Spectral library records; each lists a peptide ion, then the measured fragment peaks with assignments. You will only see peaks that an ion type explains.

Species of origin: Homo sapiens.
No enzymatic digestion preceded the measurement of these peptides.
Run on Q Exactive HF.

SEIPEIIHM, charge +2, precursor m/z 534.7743
739.3814;100 = y6, 86.0971;55 = immonium L/I, 217.0823;53 = b2, 287.1176;24 = y2, 189.0874;18 = a2,
590.3301;10 = internal PEIIH, 340.1866;8 = internal EIP, 227.1030;7 = internal PE, 453.2708;5 = internal IPEI, 400.2024;5 = y3,
642.3278;5 = y5, 110.0719;5 = immonium H, 513.2872;4 = y4, 721.3677;3 = y6-H2O, 330.1664;3 = b3,
183.1498;3 = internal IP-CO, 852.4646;3 = y7, 243.1348;2 = internal EI, 251.1509;2 = internal IH, 199.1083;2 = internal PE-CO,
102.0555;2 = immonium E, 84.0452;2 = immonium E-H2O, 211.1447;2 = internal IP, 426.7383;2 = y7^2, 269.1074;2 = y2-H2O,
215.1391;2 = internal EI-CO, 223.1550;1 = internal IH-CO
Assignment confidence: firm

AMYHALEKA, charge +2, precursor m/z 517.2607
1033.5144;100 = parent, 86.0970;30 = immonium L/I, 175.0903;29 = a2, 816.3719;29 = b7, 84.0814;25 = immonium K-NH3,
531.3149;23 = y5, 574.2445;22 = b5, 136.0758;20 = immonium Y, 962.4760;19 = y8, 218.1499;17 = y2,
668.3741;17 = y6, 203.0845;14 = b2, 110.0715;14 = immonium H, 831.4388;13 = y7, 416.2207;12 = y7^2,
460.2754;9 = y4, 201.1240;9 = y2-NH3, 102.0553;7 = immonium E, 84.0451;6 = immonium E-H2O
Assignment confidence: firm

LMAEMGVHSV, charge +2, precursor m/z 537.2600
829.3879;100 = y8, 217.1376;81 = a2, 86.0972;54 = immonium L/I, 342.1779;40 = y3, 245.1323;36 = b2,
629.3091;20 = y6, 758.3488;19 = y7, 498.2660;15 = y5, 110.0718;7 = immonium H, 332.1267;6 = internal MAE,
201.0873;6 = internal AE, 104.0535;6 = immonium M, 316.1704;6 = b3, 389.1499;6 = internal AEMG
Assignment confidence: firm

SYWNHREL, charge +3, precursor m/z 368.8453
223.1083;100 = a2, 837.4019;98 = y6-NH3, 854.4238;77 = y6, 136.0761;71 = immonium Y, 668.3476;51 = y5,
86.0971;48 = immonium L/I, 1017.4912;34 = y7, 554.3073;32 = y4, 159.0921;29 = immonium W, 334.6770;12 = y5^2,
132.1023;8 = y1, 417.2461;8 = y3, 277.6566;7 = y4^2, 87.0560;7 = immonium N, 243.1356;4 = y2-H2O,
418.7144;4 = y6-H2O^2
Assignment confidence: firm